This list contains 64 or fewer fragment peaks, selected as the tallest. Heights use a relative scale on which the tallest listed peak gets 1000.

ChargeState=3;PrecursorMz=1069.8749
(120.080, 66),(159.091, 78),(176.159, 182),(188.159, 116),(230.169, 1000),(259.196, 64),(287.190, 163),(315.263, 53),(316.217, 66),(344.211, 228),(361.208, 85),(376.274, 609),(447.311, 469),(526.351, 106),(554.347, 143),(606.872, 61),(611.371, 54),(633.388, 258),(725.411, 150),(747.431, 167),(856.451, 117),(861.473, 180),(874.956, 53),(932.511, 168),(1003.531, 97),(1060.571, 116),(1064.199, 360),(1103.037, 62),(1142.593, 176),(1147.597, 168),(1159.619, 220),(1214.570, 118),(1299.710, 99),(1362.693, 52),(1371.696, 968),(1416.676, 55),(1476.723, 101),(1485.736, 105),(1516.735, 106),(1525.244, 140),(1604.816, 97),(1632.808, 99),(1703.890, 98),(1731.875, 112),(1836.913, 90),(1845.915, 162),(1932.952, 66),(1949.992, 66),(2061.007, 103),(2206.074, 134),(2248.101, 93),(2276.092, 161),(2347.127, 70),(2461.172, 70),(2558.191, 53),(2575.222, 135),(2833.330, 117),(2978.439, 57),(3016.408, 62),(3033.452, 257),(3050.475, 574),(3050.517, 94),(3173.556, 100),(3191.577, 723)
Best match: (+229.16)-GGPLGNMFRPDNFVNSQSGAANNWAK(+229.16) (0.99)
Modifications: a TMT 6/10/11-plex tag on the N-terminus and a TMT 6/10/11-plex tag on K26
Molecular formula: C135[13C]8H217N39[15N]2O41S
Monoisotopic mass: 3206.6085 Da
Error: -1.8 ppm
Explained intensity: 71%
Bonds covered: 22 of 25
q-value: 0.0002
Organism: Nematostella vectensis
Neutral mass: 3206.603 Da
Order not shown by the fragments: P3-L4, F8-R9, P10-D11
Identified fragments: y1 = 376.274; y2 = 447.311; y3 = 633.388; y4 = 747.431; y5 = 861.473; y6 = 932.511; y8 = 1060.571; y9 = 1147.597; y11 = 1362.693; y12 = 1476.723; y15 = 1836.913; b1 = 287.190; b2 = 344.211; b4 = 554.347; b5 = 611.371; b6 = 725.411; b7 = 856.451; b9 = 1159.619; b11 = 1371.696; b12 = 1485.736; b13 = 1632.808; b14 = 1731.875; b15 = 1845.915; b16 = 1932.952; b17 = 2061.007; b19++ = 1103.037; b20 = 2276.092; b21 = 2347.127; b22 = 2461.172; b23 = 2575.222; b25++ = 1416.676; b9-NH3 = 1142.593; b23-NH3 = 2558.191; a1 = 259.196; a2 = 316.217; a4 = 526.351; a13 = 1604.816; a14 = 1703.890; a20 = 2248.101; precursor-NH3+++ = 1064.199; immonium F = 120.080; immonium W = 159.091; cleaved tag = 230.169

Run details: The specimen is from Nematostella vectensis. Sample conditions: material: decellularized mesoglea (extracellular matrix). The peptides come from proteins digested with trypsin. The measurements were made on Q Exactive.